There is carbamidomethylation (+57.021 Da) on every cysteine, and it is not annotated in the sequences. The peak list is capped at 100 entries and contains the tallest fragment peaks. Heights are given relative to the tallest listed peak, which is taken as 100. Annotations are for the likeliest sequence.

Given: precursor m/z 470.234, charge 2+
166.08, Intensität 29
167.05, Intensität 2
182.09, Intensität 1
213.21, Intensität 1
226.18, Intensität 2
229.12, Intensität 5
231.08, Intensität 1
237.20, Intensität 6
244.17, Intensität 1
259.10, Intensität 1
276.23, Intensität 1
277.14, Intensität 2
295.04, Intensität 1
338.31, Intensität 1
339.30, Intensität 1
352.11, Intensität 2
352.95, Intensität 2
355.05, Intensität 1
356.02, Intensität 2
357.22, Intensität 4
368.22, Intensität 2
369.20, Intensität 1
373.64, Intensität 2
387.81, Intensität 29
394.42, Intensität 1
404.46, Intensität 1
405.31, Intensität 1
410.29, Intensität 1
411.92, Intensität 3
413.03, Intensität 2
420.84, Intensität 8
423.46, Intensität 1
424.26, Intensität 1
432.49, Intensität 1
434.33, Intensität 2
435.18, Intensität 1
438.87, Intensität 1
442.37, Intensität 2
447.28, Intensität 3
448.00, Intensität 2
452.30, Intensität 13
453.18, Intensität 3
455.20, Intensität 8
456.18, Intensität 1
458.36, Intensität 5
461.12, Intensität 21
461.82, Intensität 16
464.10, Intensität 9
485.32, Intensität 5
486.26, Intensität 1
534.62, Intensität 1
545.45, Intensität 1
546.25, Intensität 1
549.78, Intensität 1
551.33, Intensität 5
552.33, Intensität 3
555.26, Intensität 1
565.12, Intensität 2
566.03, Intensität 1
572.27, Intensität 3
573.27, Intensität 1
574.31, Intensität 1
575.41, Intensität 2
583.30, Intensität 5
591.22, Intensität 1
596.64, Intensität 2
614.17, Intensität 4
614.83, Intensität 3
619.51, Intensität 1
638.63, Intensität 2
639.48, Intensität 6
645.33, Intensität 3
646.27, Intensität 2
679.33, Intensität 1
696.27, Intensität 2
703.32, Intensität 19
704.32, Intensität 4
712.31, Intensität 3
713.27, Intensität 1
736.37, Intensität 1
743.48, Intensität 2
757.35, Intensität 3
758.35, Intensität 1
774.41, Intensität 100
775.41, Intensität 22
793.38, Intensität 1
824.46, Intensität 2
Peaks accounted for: y1+ +F (166.08) | y2+ +A (237.20) | y3+ +M (368.22) | y5+ +TN (583.30) | y6+ +E (712.31) | b3+ +KVE (357.22) | b4+ +T (458.36) | b5+ +N (572.27) | b6+ +M (703.32) | b7+ +A (774.41) | b7++ (387.81) | b7-NH3+ (757.35) | p-H2O++ (461.12) | b5+ iso1 (573.27) | b6+ iso1 (704.32) | y6+ iso1 (713.27) | b7-NH3+ iso1 (758.35) | b7+ iso1 (775.41)
Putative peptide: KVETNMAF
Match probability: 99%
Elemental formula: C41H66N10O13S; Calculated mass: 938.4532 Da; Matched intensity: 60%; Bond coverage: 6 of 7; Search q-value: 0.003; Protein match: Plasma protease C1 inhibitor (SERPING1, P05155); Residues: 162-169; Taxon: Homo sapiens; Precursor neutral mass: 938.453 Da; Cleavage: one end was not made by the enzyme; Order not fixed by the main ion series: K1-V2

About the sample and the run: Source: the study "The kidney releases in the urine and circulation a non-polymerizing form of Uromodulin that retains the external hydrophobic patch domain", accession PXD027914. Organism of origin: Homo sapiens. Protease used: chymotrypsin. Ion dissociation was performed by CID. Low-resolution MS/MS; allow 0.5 m/z on fragment masses.